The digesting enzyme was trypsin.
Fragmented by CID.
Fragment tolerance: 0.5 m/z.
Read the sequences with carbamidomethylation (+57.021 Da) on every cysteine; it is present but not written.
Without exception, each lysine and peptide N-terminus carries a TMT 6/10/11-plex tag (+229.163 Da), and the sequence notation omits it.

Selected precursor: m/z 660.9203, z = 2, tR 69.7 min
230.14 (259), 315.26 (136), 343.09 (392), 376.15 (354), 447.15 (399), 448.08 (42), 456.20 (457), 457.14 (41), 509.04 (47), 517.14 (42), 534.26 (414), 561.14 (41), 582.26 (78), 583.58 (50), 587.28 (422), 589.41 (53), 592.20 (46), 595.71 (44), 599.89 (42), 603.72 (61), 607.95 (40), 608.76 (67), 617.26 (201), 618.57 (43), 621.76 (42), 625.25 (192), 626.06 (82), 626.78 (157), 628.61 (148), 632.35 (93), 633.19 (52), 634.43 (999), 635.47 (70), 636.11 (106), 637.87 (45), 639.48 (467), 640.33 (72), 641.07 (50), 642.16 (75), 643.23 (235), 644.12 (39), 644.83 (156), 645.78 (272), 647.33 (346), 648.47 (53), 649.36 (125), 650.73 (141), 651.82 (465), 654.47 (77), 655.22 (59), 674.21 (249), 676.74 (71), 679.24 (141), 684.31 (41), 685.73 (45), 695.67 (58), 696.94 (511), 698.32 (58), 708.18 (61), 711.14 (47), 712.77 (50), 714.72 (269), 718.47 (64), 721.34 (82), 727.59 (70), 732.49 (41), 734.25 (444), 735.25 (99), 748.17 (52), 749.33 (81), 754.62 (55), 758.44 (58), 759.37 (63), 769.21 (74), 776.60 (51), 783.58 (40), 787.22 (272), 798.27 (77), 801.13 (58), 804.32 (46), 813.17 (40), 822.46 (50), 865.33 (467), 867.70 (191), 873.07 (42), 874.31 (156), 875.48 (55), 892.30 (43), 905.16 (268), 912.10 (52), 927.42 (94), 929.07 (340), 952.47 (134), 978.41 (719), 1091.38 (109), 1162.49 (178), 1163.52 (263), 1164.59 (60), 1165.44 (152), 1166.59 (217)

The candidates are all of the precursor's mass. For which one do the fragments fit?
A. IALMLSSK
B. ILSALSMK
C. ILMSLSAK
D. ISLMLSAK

Select C (ILMSLSAK).

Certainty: 99%
Fragment ions: y4-H2O 2+ or a1 (315.26) | b1 (343.09) | y1 (376.15) | y2 (447.15) | y2 M+1 (448.08) | b2 (456.20) | b2 M+1 (457.14) | y3-NH3 (517.14) | y3 (534.26) | b3 (587.28) | y4 (647.33) | y4 M+1 (648.47) | prec-H2O 2+ (651.82) | b4 (674.21) | y5 (734.25) | y5 M+1 (735.25) | a5 (759.37) | b5 (787.22) | y6 (865.33) | b6 (874.31) | b6 M+1 (875.48) | b7-H2O (927.42) | y7 (978.41)